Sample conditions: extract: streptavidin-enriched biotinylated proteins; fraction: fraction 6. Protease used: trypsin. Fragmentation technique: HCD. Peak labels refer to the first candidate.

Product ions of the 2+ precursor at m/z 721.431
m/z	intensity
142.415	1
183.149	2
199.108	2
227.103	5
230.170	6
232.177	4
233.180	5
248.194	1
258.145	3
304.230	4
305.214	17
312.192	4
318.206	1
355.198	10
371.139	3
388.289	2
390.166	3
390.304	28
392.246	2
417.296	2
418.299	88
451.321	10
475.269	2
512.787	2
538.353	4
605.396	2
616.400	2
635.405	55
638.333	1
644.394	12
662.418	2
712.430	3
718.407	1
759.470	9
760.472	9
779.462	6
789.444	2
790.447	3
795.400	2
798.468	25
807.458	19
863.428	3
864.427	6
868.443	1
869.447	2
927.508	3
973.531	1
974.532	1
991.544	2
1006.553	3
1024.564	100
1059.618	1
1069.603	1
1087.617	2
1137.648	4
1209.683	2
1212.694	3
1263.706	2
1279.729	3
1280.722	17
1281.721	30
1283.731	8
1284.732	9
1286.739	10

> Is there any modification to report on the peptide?
Yes. Present: a TMTpro tag on the N-terminus and a TMTpro tag on K7.

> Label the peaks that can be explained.
199.108 -> int. PE-28, 227.103 -> int. PE, 305.214 -> tag ion, 390.166 -> int. PEY, 390.304 -> a1, 418.299 -> b1, 451.321 -> y1, 512.787 -> y6^2, 538.353 -> y2, 616.400 -> a3, 635.405 -> y3, 644.394 -> b3, 712.430 -> parent-18^2, 779.462 -> a4, 789.444 -> b4-18, 798.468 -> y4, 807.458 -> b4, 927.508 -> y5, 973.531 -> b6-18, 974.532 -> b6-18 13C, 991.544 -> b6, 1006.553 -> y6-18, 1024.564 -> y6

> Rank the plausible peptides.
- (tmtpro)-LPEYPSK(tmtpro) (prob. 99%)

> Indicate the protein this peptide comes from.
E3 ubiquitin-protein ligase HACE1 (Hace1, Q3U0D9), residues 882 to 888.